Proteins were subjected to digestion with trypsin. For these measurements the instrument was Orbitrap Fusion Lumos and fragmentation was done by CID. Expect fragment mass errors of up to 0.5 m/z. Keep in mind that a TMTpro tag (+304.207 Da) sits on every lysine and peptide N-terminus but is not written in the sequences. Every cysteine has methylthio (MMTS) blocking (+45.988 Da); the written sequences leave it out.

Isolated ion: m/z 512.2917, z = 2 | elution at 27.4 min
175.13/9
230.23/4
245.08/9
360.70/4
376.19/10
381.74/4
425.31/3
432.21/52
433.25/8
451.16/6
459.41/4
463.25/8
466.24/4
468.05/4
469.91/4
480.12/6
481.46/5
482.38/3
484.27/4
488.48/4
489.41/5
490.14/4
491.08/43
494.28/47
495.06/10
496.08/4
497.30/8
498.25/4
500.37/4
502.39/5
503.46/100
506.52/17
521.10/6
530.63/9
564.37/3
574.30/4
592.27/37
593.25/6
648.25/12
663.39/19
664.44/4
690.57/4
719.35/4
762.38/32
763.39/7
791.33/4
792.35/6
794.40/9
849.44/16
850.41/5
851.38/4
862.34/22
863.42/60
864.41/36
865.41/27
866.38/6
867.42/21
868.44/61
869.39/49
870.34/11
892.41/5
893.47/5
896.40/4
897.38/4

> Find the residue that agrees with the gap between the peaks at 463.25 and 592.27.
A difference of 129.02 is observed; it matches glutamate (E), residue mass 129.04.

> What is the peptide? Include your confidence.
ASEAVSR
Assignment confidence: 0.95

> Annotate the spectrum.
175.13 -> y1 | 245.08 -> y2-NH3 | 376.19 -> b1 | 432.21 -> y4 | 433.25 -> y4+i | 463.25 -> b2 | 503.46 -> precursor-H2O^2 | 564.37 -> a3 | 574.30 -> b3-H2O | 592.27 -> b3 | 593.25 -> b3+i | 648.25 -> y6 | 663.39 -> b4 | 664.44 -> b4+i | 762.38 -> b5 | 763.39 -> b5+i | 849.44 -> b6 | 850.41 -> b6+i

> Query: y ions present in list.
y1, y4 and y6.